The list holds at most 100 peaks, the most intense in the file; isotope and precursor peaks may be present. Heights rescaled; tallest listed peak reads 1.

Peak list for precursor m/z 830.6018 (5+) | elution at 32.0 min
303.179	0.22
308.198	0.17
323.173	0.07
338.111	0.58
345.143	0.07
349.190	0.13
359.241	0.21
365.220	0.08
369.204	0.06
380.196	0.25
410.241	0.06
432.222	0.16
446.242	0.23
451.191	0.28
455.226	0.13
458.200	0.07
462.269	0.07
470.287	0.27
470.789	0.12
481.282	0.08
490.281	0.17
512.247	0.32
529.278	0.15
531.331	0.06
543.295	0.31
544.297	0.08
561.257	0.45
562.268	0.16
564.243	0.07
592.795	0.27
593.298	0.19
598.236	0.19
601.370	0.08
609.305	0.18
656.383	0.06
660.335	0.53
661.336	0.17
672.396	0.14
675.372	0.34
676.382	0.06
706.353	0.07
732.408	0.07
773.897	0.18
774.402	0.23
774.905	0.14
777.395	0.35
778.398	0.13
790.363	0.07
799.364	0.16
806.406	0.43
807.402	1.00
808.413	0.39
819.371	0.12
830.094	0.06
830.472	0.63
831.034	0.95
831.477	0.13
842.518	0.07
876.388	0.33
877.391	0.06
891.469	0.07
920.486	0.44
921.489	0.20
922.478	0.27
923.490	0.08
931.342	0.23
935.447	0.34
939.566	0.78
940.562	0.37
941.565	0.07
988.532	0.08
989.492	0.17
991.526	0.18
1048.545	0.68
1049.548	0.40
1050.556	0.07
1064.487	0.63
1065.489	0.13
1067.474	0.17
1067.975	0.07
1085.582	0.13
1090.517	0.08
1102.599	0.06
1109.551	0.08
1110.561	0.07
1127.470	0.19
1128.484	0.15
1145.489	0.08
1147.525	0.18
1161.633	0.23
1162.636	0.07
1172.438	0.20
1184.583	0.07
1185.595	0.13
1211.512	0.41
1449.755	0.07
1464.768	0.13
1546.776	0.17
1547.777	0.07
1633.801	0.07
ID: AGGGTNNEDDLTLGGKEQNFDPATITNEQLGALFVEEQR, 0.90
Formula: C175H274N50O67
Calculated mass: 4147.9570 Da
Mass error: +3.8 ppm
Explained intensity: 25%
Bond coverage: 11 of 38
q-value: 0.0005
Measured neutral mass: 4147.973 Da
Order not fixed by the main ion series: A1-N6, N7-D10, L11-D21, P22-Q29, V35-E36, Q38-R39
Interpreted peaks: 303.179 (y(2)), 432.222 (y(3)), 660.335 (y(5)), 807.402 (y(6)), 920.486 (y(7)), 991.526 (y(8)), 1048.545 (y(9)), 1161.633 (y(10)), 458.200 (b(6)), 931.342 (b(10)), 1067.474 (b(21)++), 1127.470 (b(12)-H2O), 345.143 (internal-TNE), 661.336 (y(5) isotope), 921.489 (y(7) isotope), 1049.548 (y(9) isotope), 1050.556 (y(9) 2nd isotope), 1067.975 (b(21)++ isotope), 1162.636 (y(10) isotope)

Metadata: The digesting enzyme was trypsin. Recorded with HCD fragmentation (instrument: Q Exactive HF).